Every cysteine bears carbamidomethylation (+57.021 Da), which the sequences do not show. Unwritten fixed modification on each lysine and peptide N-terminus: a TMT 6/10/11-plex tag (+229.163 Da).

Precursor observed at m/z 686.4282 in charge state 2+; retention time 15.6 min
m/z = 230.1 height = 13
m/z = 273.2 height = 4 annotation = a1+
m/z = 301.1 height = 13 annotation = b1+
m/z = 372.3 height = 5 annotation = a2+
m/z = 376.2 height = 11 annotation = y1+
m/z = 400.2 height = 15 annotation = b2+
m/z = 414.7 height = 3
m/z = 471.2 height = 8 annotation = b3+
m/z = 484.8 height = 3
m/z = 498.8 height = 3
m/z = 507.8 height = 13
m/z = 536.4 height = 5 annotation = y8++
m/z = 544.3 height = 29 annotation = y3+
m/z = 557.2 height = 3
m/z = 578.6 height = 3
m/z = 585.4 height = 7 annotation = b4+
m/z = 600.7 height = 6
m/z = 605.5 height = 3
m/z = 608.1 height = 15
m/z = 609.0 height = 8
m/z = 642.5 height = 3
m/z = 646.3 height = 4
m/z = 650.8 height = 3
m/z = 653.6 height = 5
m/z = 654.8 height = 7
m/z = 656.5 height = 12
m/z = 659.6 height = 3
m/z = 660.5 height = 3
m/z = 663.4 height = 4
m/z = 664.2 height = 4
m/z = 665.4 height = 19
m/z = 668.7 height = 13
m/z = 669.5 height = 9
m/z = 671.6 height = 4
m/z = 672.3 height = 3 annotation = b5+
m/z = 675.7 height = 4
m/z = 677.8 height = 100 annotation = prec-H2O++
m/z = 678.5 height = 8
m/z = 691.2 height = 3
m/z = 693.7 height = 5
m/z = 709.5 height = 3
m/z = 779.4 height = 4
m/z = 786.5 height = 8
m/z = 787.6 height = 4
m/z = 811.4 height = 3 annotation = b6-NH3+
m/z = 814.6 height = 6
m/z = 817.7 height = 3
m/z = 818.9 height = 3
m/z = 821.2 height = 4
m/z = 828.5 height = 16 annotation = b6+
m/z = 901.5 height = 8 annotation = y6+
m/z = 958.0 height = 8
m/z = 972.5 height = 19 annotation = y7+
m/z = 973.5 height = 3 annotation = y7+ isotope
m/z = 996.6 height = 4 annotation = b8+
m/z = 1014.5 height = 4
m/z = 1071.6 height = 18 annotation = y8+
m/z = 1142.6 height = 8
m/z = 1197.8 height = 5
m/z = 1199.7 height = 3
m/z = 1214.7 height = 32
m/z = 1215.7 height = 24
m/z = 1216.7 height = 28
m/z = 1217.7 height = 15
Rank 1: AVANSRPAK - high, 99%
Modifications: only the fixed ones
Molecular formula: C54[13C]8H108N16[15N]2O16
Intensity explained: 44%
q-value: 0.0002
Protein: Vinculin (VCL, P18206)
Residues: 480-488
Protein's organism: Homo sapiens
Stretches of unproven order: P7-A8

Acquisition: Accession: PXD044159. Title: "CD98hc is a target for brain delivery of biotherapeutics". Origin (species): Homo sapiens. Digestion: trypsin. MS/MS on Orbitrap Fusion, fragmentation by CID. The fragment scans are low resolution (about ±0.5 m/z).